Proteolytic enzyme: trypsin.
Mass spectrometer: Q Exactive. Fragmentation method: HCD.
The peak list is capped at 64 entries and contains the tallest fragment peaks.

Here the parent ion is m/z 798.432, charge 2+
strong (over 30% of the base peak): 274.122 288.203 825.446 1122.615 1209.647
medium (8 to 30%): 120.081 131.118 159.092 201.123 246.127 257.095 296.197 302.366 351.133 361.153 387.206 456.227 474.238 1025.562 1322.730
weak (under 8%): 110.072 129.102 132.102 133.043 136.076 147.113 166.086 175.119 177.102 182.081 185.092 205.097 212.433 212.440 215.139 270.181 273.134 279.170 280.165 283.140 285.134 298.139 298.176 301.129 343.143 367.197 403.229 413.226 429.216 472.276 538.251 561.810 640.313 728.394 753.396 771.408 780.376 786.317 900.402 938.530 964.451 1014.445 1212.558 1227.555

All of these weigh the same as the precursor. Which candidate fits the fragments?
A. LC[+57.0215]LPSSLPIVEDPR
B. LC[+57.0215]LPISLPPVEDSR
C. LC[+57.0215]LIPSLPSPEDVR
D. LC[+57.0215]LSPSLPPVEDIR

LC[+57.0215]LSPSLPPVEDIR, listed as D. Counting the matched b and y ions gives 11 for A, 5 for B, 5 for C and 16 for D.

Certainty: 0.90
Identified fragments: {"y10": 1122.615, "y7": 825.446, "b2": 274.122, "y11": 1209.647, "y2": 288.203, "b3": 387.206, "y12": 1322.730, "b4": 474.238, "int C[+57.0215]LS": 361.153, "a2": 246.127, "int LS": 201.123, "y9": 1025.562, "b4-H2O": 456.227, "int C[+57.0215]LS-H2O": 343.143, "y6": 728.394, "y8": 938.530, "y7++": 413.226, "int PPVED": 538.251, "int LSP-H2O": 280.165, "int LSP": 298.176, "y1": 175.119, "int SP": 185.092, "y10++": 561.810, "b7-H2O": 753.396, "b7": 771.408, "y3": 403.229, "b6-H2O": 640.313, "imm(C(cam))": 133.043}